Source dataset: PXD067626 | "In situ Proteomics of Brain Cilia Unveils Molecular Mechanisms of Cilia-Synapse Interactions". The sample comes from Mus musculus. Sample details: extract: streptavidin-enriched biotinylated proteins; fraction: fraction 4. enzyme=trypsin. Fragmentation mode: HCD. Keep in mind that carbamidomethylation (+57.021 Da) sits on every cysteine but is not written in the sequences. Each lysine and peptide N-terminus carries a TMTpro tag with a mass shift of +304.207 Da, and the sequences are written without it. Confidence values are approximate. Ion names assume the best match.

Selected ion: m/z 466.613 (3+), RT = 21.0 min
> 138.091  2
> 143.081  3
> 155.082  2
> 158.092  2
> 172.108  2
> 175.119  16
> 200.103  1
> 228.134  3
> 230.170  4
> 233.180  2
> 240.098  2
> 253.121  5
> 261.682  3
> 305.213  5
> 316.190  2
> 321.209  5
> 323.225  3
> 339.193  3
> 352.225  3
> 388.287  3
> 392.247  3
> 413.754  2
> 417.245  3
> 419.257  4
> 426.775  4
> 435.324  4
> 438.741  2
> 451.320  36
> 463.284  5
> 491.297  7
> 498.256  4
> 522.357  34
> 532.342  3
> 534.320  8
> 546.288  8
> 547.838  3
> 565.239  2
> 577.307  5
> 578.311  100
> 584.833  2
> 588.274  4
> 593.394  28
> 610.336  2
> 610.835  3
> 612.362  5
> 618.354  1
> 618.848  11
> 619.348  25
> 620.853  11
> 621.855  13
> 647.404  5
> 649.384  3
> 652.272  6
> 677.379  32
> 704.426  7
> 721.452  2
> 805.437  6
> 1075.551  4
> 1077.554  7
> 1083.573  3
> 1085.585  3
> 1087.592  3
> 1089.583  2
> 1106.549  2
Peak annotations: 143.081 -> internal-AA; 172.108 -> internal-QA-CO; 200.103 -> internal-QA; 228.134 -> internal-VQ; 261.682 -> y2^2+; 305.213 -> intact tag; 392.247 -> b1; 451.320 -> y1; 463.284 -> b2; 522.357 -> y2; 578.311 -> b3; 593.394 -> y3; 649.384 -> a4; 677.379 -> b4; 704.426 -> y4-NH3; 721.452 -> y4; 805.437 -> b5
Candidate: SADVQAAK (confidence 99%)
Elemental formula: C48[13C]14H106N12[15N]4O19
Theoretical neutral mass: 1396.8171 Da
Share of listed intensity explained: 55%
Species: Mus musculus
Precursor neutral mass: 1396.817 Da
Termini: one end was not made by the enzyme